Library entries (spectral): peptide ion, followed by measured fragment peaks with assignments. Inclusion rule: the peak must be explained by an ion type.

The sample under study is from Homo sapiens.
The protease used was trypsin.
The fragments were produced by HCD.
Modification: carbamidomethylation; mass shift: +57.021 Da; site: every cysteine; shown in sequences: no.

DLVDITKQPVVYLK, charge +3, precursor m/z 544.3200
(129.103 33) = y1-H2O;
(130.087 10) = y1-NH3;
(136.076 16) = Y immonium;
(147.113 15) = y1;
(169.134 7) = int PV-CO;
(187.145 6) = int IT-CO;
(197.129 8) = int PV;
(201.124 100) = a2;
(215.103 5) = int VD;
(215.140 5) = int IT;
(229.119 24) = b2;
(230.150 10) = int TK;
(260.197 9) = y2;
(296.197 6) = int PVV;
(358.210 4) = int TKQ;
(423.260 9) = y3;
(459.260 6) = int PVVY;
(522.330 7) = y4;
(718.453 18) = y6;
(829.481 7) = y7-NH3;
(974.599 3) = y8
Certainty: 99%

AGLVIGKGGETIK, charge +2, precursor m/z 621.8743
(101.071 13) = a2;
(102.055 10) = E immonium;
(129.066 7) = b2;
(129.102 100) = y1-H2O;
(130.086 30) = y1-NH3;
(147.113 36) = y1;
(214.155 7) = a3;
(242.150 72) = b3;
(244.093 10) = int GGE;
(270.181 7) = int GLV;
(313.223 21) = a4;
(341.218 21) = b4;
(345.143 6) = int GGET;
(604.329 16) = y6;
(789.445 37) = y8;
(902.530 28) = y9
Certainty: 99%

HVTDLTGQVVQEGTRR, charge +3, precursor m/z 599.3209
(110.072 38) = H immonium;
(175.119 5) = y1;
(209.140 37) = a2;
(237.135 27) = b2;
(444.220 3) = int EGTR;
(453.211 2) = b4;
(565.308 2) = y10++;
(593.316 12) = p-H2O+++;
(615.832 4) = y11++;
(672.374 18) = y12++;
(729.363 2) = y6-NH3;
(729.888 7) = y13++;
(771.406 3) = y14-H2O++;
(771.907 3) = y14-H2O++ 13C;
(780.412 100) = y14++;
(820.939 2) = y15-H2O++;
(828.433 2) = y7-NH3;
(829.946 32) = y15++;
(852.423 2) = b8
Certainty: 99%